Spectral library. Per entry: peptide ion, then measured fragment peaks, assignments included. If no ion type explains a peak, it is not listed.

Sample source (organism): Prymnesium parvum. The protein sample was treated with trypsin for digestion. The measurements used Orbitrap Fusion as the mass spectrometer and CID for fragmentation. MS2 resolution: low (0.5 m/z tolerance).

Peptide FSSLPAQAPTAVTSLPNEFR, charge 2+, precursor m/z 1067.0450
662.38 0.96 <y(5)>
663.39 0.11 <y(5)+i>
775.68 0.07 <y(6)>
784.38 0.19 <b(8)-H2O>
802.48 0.13 <b(8)>
850.43 0.30 <y(16)²⁺>
862.38 0.17 <y(7)>
950.18 0.09 <y(18)²⁺>
963.57 0.27 <y(8)>
982.49 0.11 <b(10)-H2O>
1062.55 0.09 <y(9)>
1133.61 0.09 <y(10)>
1234.66 0.06 <y(11)>
1331.76 1.00 <y(12)>
1402.71 0.40 <y(13)>
1471.67 0.22 <b(15)>
1699.11 0.12 <y(16)>
Assignment confidence: 99%

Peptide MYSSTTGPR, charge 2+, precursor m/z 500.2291
175.18 0.03 <y(1)>
267.10 0.50 <a(2)>
272.12 0.06 <y(2)>
277.02 0.03 <b(2)-H2O>
295.13 0.42 <b(2)>
329.19 0.08 <y(3)>
354.19 0.02 <a(3)>
382.14 0.06 <b(3)>
430.22 0.08 <y(4)>
491.20 0.64 <precursor-H2O²⁺>
531.30 0.04 <y(5)>
552.21 0.02 <b(5)-H2O>
570.27 0.04 <b(5)>
618.36 0.08 <y(6)>
671.23 0.03 <b(6)>
687.34 0.04 <y(7)-H2O>
705.42 1.00 <y(7)>
868.40 0.14 <y(8)>
Assignment confidence: 99%

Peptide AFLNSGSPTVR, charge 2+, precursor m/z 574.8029
175.10 0.12 <y(1)>
219.10 0.12 <b(2)>
332.24 0.10 <b(3)>
418.27 0.09 <a(4)>
446.27 0.09 <b(4)>
465.76 0.21 <y(9)²⁺>
472.29 0.28 <y(4)>
473.15 0.09 <y(4)+i>
515.30 0.11 <b(5)-H2O>
539.46 0.11 <y(10)²⁺>
565.84 1.00 <precursor-H2O²⁺>
616.38 0.36 <y(6)>
703.35 0.25 <y(7)>
817.42 0.40 <y(8)>
857.43 0.13 <b(9)-H2O>
Assignment confidence: 99%